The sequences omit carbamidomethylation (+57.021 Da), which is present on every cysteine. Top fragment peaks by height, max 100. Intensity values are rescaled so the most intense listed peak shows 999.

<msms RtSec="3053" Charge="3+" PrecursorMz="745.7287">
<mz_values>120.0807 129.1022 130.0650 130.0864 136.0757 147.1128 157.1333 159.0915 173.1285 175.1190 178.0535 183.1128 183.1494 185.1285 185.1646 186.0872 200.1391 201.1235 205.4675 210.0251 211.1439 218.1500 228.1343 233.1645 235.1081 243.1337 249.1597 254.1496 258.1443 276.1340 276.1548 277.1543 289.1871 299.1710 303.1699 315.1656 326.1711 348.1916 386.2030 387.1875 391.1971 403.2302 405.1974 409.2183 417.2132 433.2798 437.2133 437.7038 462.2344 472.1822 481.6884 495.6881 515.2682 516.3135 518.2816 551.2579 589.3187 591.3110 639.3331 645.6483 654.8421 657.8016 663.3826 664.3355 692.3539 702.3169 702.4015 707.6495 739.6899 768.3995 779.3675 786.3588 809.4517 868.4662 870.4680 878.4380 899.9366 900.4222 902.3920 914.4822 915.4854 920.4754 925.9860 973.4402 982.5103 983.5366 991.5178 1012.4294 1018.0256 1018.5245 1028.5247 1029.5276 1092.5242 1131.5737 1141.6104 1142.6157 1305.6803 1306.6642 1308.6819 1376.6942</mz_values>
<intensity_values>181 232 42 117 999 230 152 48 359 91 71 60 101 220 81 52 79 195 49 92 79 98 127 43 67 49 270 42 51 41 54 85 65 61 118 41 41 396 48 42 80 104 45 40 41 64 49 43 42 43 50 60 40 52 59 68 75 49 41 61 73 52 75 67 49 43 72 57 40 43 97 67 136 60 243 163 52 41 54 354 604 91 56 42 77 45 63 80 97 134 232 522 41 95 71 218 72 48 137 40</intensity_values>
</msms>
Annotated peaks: imm(Y) (136.0757); a2 (173.1285); b2 (201.1235); y11 (1308.6819); y18++ iso1 (1018.5245); y7++ (403.2302); y18++ (1018.0256); y1 (175.1190); y8 (920.4754); y17++ (982.5103); y11++ (654.8421); internal-LAN (299.1710); b2-H2O (183.1128); y15++ (868.4662); y6 (692.3539); y5 (591.3110); b4 (386.2030); y13++ (768.3995); b3-H2O (254.1496); internal-NSI (315.1656)
Possible sequences:
#1 SLANNSINLPYKDLTSEVTR (99%)
Mods: none | Theoretical neutral mass: 2234.1543 Da | Matched intensity: 26% | Bonds covered: 11 of 19 | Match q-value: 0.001 | From protein: Myocilin opposite strand protein (MYOCOS, A0A1B0GUC4) | Location: 5-24 | Protein's organism: Homo sapiens | Neutral mass: 2234.164 Da
Apparently also in the isolation window: LAYINPDLALEEK/2 at m/z 744.90, with y1 (147.1128); b2 (185.1285); y2 (276.1548); b3 (348.1916); y3 (405.1974); y4 (518.2816); y5 (589.3187); y6 (702.4015); y8 (914.4822); y9 (1028.5247); y10 (1141.6104)

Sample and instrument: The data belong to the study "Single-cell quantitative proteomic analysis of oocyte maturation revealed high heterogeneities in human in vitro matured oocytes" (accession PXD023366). Sampled organism(s): Homo sapiens. Sample details: material: oocyte (single cell); time: metaphase II; treatment: in vivo maturation. The proteins underwent trypsin digestion. How were the spectra acquired? On Q Exactive HF, using HCD.